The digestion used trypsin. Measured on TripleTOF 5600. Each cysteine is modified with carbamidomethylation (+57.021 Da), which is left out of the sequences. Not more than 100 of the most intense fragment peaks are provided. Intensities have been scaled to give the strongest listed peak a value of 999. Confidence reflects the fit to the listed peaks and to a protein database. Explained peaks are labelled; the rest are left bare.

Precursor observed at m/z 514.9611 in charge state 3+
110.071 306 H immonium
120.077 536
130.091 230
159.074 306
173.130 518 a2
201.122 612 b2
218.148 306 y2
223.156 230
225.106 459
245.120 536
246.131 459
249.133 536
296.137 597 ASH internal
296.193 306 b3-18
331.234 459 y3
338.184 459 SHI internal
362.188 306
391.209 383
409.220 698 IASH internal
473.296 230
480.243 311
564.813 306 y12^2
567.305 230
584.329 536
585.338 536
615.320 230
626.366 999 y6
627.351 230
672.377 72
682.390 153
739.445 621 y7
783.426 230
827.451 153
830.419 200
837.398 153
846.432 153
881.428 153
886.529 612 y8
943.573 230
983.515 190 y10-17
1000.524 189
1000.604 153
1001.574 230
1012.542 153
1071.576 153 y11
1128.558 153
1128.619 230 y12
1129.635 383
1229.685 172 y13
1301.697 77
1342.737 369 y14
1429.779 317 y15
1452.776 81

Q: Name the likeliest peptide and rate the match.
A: ISITGAGGFIASHIAK
Conf.: 99%